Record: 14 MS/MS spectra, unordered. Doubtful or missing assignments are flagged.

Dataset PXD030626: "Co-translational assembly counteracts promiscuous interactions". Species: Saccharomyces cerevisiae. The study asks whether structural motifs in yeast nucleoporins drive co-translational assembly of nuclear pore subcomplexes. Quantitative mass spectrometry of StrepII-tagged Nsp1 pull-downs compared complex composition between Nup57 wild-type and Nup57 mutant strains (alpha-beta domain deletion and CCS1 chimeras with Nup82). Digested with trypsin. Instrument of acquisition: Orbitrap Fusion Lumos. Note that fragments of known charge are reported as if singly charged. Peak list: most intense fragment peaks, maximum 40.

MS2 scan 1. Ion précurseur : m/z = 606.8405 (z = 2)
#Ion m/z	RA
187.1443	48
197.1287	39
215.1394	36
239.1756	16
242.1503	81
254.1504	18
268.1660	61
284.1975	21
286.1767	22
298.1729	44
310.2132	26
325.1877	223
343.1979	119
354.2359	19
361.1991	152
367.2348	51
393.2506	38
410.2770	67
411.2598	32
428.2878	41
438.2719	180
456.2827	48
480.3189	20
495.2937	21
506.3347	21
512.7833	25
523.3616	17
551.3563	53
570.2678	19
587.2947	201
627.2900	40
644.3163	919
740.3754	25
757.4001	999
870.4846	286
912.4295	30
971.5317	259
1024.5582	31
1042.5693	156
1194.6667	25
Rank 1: GLATILGPEWR, probability 99%
Marked peaks: 757.4001 is y6+, 644.3163 is y5+, 870.4846 is y7+, 971.5317 is y8+, 325.1877 is b4-H2O+, 587.2947 is y4+, 438.2719 is b5-H2O+, 1042.5693 is y9+, 361.1991 is y2+, 343.1979 is b4+, 242.1503 is b3+, 268.1660 is internal-LGP, 551.3563 is b6-H2O+, 187.1443 is internal-TI-CO, 456.2827 is b5+, 428.2878 is a5+, 627.2900 is y5-NH3+, 197.1287 is internal-TI-H2O, 215.1394 is internal-TI, 1024.5582 is y9-H2O+, 740.3754 is y6-NH3+, 512.7833 is y9-H2O++, 286.1767 is internal-LAT, 284.1975 is internal-ILG, 570.2678 is y4-NH3+

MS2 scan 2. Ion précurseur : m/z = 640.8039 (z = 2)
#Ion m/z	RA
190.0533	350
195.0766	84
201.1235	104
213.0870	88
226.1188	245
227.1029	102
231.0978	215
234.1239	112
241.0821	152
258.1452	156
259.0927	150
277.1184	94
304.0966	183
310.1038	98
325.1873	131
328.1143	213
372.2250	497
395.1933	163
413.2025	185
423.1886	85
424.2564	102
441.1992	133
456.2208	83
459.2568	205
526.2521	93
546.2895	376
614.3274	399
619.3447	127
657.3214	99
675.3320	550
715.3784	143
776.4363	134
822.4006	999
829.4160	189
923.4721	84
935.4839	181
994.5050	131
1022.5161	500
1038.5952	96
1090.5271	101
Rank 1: EESLFESSPQK, probability 99%
Marked peaks: 822.4006 is y7+, 675.3320 is y6+, 1022.5161 is y9+, 372.2250 is y3+, 546.2895 is y5+, 226.1188 is internal-PQ, 231.0978 is a2+, 328.1143 is b3-H2O+, 459.2568 is y4+, 935.4839 is y8+, 258.1452 is y2-NH3+, 241.0821 is b2-H2O+, 259.0927 is b2+, 441.1992 is b4-H2O+, 201.1235 is internal-SL, 657.3214 is y6-H2O+, 277.1184 is internal-FE

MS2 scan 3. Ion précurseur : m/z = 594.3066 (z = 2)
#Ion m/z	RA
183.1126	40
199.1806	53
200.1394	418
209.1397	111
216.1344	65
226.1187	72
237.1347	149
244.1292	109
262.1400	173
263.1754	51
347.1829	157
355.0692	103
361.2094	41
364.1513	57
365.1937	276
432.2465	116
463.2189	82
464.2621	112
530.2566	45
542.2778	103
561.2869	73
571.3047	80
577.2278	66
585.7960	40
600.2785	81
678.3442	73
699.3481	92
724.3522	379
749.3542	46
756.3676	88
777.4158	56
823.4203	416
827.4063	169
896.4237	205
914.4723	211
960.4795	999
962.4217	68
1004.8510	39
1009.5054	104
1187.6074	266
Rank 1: NIHVYEAVS(+27.99)K, probability 90%
Marked peaks: 960.4795 is y8+, 200.1394 is a2+, 823.4203 is y7+, 724.3522 is y6+, 365.1937 is b3+, 1187.6074 is precursor+, 262.1400 is y2+, 827.4063 is b7+, 347.1829 is b3-H2O+, 237.1347 is internal-HV, 432.2465 is y4+, 464.2621 is b4+, 209.1397 is internal-HV-CO, 244.1292 is y2-H2O+, 756.3676 is b6+, 463.2189 is internal-VYEA, 561.2869 is y5+, 364.1513 is internal-YEA, 361.2094 is y3+, 585.7960 is precursor-NH3++

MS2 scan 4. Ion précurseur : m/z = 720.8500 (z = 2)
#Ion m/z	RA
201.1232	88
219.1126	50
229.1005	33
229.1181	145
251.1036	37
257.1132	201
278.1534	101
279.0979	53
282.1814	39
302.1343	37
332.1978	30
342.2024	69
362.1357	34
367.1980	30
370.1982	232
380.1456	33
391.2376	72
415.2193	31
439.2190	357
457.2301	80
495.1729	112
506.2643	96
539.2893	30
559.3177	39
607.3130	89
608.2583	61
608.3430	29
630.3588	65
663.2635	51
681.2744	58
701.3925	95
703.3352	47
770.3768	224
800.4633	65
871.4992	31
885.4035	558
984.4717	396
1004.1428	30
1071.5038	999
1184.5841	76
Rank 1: (+27.99)-DILSVDYTDIMK, probability 85%; something else, probability 15%
Marked peaks: 1071.5038 is y9+, 885.4035 is y7+, 984.4717 is y8+, 439.2190 is b4-H2O+, 370.1982 is b3+, 770.3768 is y6+, 257.1132 is b2+, 229.1181 is a2+, 495.1729 is internal-DYTD, 278.1534 is y2+, 506.2643 is y4+, 607.3130 is y5+, 201.1232 is internal-LS, 457.2301 is b4+, 1184.5841 is y10+, 391.2376 is y3+, 342.2024 is a3+, 279.0979 is internal-DY, 302.1343 is internal-SVD, 251.1036 is internal-DY-CO, 362.1357 is internal-DYT-H2O, 380.1456 is internal-DYT, 415.2193 is internal-LSVD

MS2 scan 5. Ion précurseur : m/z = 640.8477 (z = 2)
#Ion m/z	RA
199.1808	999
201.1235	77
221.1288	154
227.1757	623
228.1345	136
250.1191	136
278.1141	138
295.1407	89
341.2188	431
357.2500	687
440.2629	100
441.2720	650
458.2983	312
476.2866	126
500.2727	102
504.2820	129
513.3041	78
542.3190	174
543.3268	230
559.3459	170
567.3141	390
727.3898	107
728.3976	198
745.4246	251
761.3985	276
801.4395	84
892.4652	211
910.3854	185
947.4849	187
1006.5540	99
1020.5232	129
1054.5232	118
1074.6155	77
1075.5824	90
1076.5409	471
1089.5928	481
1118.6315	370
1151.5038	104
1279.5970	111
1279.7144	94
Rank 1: ILNYW(+31.99)TTPLK, probability 55%; something else, probability 45%
Marked peaks: 199.1808 is a2+, 357.2500 is y3+, 441.2720 is y4-NH3+, 227.1757 is b2+, 341.2188 is b3+, 458.2983 is y4+, 542.3190 is y5-NH3+, 559.3459 is y5+, 278.1141 is internal-NY, 228.1345 is internal-LN, 250.1191 is internal-NY-CO, 504.2820 is b4+, 476.2866 is a4+, 1054.5232 is y8+

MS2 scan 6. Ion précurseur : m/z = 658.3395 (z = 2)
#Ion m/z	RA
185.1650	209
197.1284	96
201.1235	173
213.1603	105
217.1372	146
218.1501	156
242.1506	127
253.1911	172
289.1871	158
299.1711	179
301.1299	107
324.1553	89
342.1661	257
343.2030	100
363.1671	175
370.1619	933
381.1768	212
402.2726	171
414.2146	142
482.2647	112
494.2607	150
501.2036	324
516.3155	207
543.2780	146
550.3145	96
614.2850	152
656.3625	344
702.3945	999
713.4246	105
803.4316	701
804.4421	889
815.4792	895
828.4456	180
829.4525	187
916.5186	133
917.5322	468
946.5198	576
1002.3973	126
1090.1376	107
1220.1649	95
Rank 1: none found

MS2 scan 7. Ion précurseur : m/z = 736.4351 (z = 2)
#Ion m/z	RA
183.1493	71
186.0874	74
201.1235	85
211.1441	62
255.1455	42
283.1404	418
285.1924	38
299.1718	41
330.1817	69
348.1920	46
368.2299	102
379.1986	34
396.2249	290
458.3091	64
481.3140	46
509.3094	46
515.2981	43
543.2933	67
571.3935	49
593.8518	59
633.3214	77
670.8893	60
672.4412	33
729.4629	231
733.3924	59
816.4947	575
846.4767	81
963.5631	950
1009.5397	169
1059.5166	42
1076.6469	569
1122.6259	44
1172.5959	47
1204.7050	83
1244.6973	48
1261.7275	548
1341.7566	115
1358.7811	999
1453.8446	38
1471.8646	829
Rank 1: IPGQLFSGTLGLLR, probability 99%
Marked peaks: 1358.7811 is y13+, 963.5631 is y9+, 1471.8646 is precursor+, 816.4947 is y8+, 1076.6469 is y10+, 1261.7275 is y12+, 283.1404 is internal-PGQ, 396.2249 is b4+, 729.4629 is y7+, 1341.7566 is y13-NH3+, 368.2299 is a4+, 1204.7050 is y11+, 186.0874 is internal-GQ, 183.1493 is a2+, 330.1817 is internal-LFS-H2O, 543.2933 is internal-PGQLF, 458.3091 is y4+, 211.1441 is b2+, 670.8893 is y13-H2O++, 593.8518 is y11-H2O++, 571.3935 is y5+, 1244.6973 is y12-NH3+, 348.1920 is internal-LFS, 481.3140 is a5+, 509.3094 is b5+, 299.1718 is internal-GQL, 379.1986 is b4-NH3+, 672.4412 is y6+

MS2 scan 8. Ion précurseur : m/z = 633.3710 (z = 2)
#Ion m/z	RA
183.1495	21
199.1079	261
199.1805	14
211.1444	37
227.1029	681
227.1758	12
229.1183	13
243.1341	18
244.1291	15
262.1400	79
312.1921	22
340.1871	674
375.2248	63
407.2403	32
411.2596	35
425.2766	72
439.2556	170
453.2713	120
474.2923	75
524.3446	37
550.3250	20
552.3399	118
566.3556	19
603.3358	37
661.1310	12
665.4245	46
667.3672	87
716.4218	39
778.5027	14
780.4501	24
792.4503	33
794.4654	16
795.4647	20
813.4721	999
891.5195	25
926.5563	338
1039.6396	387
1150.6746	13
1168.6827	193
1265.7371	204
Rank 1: PEILPLEVIDK, probability 99%
Marked peaks: 813.4721 is y7+, 227.1029 is b2+, 340.1871 is b3+, 1039.6396 is y9+, 926.5563 is y8+, 199.1079 is a2+, 1265.7371 is precursor+, 1168.6827 is y10+, 439.2556 is internal-PLEV, 453.2713 is b4+, 552.3399 is internal-PLEVI, 667.3672 is internal-PLEVID, 262.1400 is y2+, 474.2923 is y4+, 425.2766 is a4+, 375.2248 is y3+, 716.4218 is y6+, 211.1444 is internal-LP, 603.3358 is y5+, 792.4503 is b7+, 407.2403 is y7++, 891.5195 is b8+, 312.1921 is a3+, 183.1495 is internal-LP-CO, 795.4647 is y7-H2O+, 550.3250 is b5+, 243.1341 is internal-EI, 244.1291 is y2-H2O+, 199.1805 is internal-IL-CO, 229.1183 is internal-EV, 1150.6746 is y10-H2O+, 227.1758 is internal-IL

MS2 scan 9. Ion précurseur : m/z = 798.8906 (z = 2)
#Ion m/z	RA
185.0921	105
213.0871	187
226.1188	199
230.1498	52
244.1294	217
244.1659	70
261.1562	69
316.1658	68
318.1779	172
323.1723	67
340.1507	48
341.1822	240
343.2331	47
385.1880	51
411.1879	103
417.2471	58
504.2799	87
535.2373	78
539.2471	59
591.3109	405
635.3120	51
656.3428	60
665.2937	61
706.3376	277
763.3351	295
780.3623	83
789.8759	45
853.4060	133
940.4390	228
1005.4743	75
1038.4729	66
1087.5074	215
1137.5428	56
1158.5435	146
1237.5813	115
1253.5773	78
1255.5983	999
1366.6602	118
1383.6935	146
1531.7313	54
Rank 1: no peptide assigned

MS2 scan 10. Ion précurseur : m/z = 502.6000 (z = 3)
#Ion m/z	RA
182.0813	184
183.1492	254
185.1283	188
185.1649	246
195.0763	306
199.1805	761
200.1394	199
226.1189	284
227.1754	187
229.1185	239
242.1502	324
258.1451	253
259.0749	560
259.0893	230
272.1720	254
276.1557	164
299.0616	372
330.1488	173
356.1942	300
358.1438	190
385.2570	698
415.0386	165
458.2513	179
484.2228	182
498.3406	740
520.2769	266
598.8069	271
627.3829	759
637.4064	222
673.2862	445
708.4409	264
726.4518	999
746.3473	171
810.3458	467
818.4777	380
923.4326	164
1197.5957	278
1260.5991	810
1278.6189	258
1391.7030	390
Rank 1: ILQNLLHSYM(+15.99)EK via the M+1 peak, probability 99%
Marked peaks: 1260.5991 is y10-H2O+, 199.1805 is a2+, 810.3458 is y6+, 673.2862 is y5+, 1391.7030 is y11+, 356.1942 is internal-LQN, 1278.6189 is y10+, 258.1451 is y2-H2O+, 227.1754 is b2+, 746.3473 is y6-CH4SO+, 276.1557 is y2+, 923.4326 is y7+

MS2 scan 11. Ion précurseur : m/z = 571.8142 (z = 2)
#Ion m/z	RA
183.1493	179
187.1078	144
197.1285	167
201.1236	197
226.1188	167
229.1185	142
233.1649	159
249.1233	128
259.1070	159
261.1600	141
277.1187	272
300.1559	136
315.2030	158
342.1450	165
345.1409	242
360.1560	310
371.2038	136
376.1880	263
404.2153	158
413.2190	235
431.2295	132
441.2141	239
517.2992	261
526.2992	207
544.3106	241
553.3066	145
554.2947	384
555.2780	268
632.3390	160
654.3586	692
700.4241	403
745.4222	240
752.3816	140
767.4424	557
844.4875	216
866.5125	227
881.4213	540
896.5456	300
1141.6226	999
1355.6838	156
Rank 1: (+27.99)-TFVIHIQEK, probability 80%; T(+27.99)FVIHIQEK, probability 5%; something else, probability 15%
The peaks do not settle the modification site.
Marked peaks (first sequence): 654.3586 is y5+, 767.4424 is y6+, 277.1187 is b2+, 376.1880 is b3+, 517.2992 is y4+, 866.5125 is y7+, 259.1070 is b2-H2O+, 404.2153 is y3+, 249.1233 is a2+

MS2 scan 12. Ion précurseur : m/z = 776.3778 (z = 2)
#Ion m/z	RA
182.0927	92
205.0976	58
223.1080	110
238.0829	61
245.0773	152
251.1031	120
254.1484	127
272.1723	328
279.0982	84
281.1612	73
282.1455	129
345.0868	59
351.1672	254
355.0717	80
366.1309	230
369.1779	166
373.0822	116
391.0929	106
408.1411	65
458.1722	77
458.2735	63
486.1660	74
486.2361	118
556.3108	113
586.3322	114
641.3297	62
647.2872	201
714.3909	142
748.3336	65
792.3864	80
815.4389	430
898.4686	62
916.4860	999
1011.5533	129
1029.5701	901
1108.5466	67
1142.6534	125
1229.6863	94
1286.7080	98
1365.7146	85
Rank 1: ISN(+0.98)QFNQQLAEMK, probability 45%; ISNQ(+0.98)FNQQLAEMK, probability 10%; something else, probability 45%
Marked peaks (first sequence): 1108.5466 is y9+

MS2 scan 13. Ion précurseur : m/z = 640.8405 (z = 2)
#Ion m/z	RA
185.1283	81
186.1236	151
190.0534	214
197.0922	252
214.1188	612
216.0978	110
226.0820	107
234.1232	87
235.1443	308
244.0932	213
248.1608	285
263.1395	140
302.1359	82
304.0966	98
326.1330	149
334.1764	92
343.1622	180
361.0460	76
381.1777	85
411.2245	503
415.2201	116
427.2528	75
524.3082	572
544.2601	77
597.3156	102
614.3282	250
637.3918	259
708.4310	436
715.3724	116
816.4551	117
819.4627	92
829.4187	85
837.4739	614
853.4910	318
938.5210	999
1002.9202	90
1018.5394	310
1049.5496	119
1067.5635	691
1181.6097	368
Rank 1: VNETEAILYTK, probability 99%
Marked peaks: 938.5210 is y8+, 1067.5635 is y9+, 837.4739 is y7+, 214.1188 is b2+, 524.3082 is y4+, 411.2245 is y3+, 708.4310 is y6+, 1181.6097 is y10+, 248.1608 is y2+, 637.3918 is y5+, 197.0922 is b2-NH3+, 244.0932 is internal-NE, 343.1622 is b3+, 186.1236 is a2+, 326.1330 is b3-NH3+, 1049.5496 is y9-H2O+, 415.2201 is internal-TEAI, 216.0978 is internal-NE-CO, 226.0820 is internal-NE-H2O, 819.4627 is y7-H2O+, 302.1359 is internal-TEA, 185.1283 is internal-AI, 427.2528 is internal-EAIL

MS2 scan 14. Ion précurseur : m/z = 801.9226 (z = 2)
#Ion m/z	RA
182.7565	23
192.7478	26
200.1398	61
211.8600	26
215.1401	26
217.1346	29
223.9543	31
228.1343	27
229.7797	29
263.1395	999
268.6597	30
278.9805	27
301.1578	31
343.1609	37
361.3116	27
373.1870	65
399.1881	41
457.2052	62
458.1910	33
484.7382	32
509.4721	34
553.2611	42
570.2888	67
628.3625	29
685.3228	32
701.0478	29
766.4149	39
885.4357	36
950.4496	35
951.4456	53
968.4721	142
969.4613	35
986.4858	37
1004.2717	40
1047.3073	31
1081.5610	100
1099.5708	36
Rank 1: NLDNIDSLTILQPF, probability 99%
Marked peaks: 263.1395 is y2+, 968.4721 is b9-H2O+, 1081.5610 is b10-H2O+, 570.2888 is b5+, 373.1870 is y3-H2O+, 457.2052 is b4+, 200.1398 is a2+, 553.2611 is b5-NH3+, 986.4858 is b9+, 343.1609 is b3+, 1099.5708 is b10+, 885.4357 is b8+, 969.4613 is b9-NH3+, 458.1910 is internal-DNID, 685.3228 is b6+, 228.1343 is b2+, 215.1401 is internal-LT